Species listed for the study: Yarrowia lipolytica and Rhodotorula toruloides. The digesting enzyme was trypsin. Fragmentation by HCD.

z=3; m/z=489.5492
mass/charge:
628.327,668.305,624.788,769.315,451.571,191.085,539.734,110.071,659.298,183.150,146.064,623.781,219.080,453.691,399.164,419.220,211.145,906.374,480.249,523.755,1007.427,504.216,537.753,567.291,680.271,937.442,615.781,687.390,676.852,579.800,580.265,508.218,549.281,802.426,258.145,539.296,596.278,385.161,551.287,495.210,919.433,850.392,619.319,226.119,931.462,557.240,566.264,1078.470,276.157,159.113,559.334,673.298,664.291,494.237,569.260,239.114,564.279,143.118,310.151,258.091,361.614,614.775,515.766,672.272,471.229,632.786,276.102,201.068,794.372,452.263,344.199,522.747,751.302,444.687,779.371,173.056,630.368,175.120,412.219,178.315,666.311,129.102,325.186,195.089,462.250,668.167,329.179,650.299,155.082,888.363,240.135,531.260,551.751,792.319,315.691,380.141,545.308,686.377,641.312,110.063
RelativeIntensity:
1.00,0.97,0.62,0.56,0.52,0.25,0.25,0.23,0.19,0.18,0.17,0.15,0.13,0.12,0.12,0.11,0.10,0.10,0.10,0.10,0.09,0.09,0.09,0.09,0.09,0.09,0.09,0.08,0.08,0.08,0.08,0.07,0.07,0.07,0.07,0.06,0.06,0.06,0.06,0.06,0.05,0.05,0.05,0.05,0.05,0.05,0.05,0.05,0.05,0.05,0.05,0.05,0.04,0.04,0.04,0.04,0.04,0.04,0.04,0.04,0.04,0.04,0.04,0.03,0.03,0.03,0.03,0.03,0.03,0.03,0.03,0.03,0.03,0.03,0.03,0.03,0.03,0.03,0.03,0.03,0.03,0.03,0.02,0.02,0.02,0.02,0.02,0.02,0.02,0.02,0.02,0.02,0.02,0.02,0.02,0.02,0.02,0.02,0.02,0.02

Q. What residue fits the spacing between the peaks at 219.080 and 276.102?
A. Difference 57.022, in line with glycine (G) (residue mass 57.021).

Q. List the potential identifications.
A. MSGLATHPDSAHGDA (confident)

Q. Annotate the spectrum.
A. 399.16 y4 | 557.24 y6 | 672.27 y7 | 769.32 y8 | 385.16 y8++ | 906.37 y9 | 453.69 y9++ | 1007.43 y10 | 504.22 y10++ | 1078.47 y11 | 539.73 y11++ | 596.28 y12++ | 624.79 y13++ | 668.31 y14++ | 219.08 b2 | 276.10 b3 | 751.30 y8-H2O | 888.36 y9-H2O | 444.69 y9-H2O++ | 495.21 y10-H2O++ | 615.78 y13-H2O++ | 659.30 y14-H2O++ | 201.07 b2-H2O | 258.09 b3-H2O | 191.09 a2 | 173.06 internal GD | 195.09 internal HG | 239.11 internal TH | 240.14 internal SGL-H2O | 258.15 internal SGL | 310.15 internal ATH | 508.22 internal PDSAH | 110.07 imm H

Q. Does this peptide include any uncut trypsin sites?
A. None were missed.